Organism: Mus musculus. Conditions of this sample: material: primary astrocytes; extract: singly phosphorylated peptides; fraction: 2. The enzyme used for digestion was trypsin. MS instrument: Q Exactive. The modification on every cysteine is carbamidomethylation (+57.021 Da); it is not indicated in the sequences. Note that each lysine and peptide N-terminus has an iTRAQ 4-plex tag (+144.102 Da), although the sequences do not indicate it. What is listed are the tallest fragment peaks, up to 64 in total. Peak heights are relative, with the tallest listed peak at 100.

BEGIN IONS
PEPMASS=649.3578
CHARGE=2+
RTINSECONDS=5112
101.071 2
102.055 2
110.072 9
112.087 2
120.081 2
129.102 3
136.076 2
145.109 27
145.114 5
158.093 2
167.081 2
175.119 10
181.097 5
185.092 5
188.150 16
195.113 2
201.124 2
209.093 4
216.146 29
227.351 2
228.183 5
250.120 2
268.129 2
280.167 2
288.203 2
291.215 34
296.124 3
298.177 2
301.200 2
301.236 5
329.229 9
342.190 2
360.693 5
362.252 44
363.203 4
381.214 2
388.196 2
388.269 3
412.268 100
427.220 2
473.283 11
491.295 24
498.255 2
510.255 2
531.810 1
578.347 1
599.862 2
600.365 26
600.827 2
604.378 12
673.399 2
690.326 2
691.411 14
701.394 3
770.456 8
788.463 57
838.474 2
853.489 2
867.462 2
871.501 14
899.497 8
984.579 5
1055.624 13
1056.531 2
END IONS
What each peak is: 291.215 y1 +K, 362.252 y2 +A, 491.295 y3 +E, 604.378 y4 +I, 691.411 y5 +S, 788.463 y6 +P, 216.146 b1 +A, 329.229 b2 +L, 473.283 y3-H2O, 673.399 y5-H2O, 770.456 y6-H2O, 871.501 y7-H3PO4, 984.579 y8-H3PO4, 412.268 b3-H3PO4, 838.474 b7-H3PO4, 188.150 a1, 301.236 a2, 600.365 prec-H3PO4^2, 167.081 int. PS-H2O, 185.092 int. PS, 201.124 int. SI, 280.167 int. PSI-H2O, 298.177 int. PSI, 427.220 int. PSIE, 498.255 int. PSIEA, 102.055 Imm-E, 145.109 cleaved tag
Top candidate: ALT[Phospho]PSIEAK
Confidence in the match: 0.99
Could also be: -
Chemical formula: C49[13C]6H97N12[15N]2O19P | Theoretical neutral mass: 1296.6934 Da | Error: +5.9 ppm | Matched intensity: 79% | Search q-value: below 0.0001 | Organism: Mus musculus | Order not shown by the fragments: none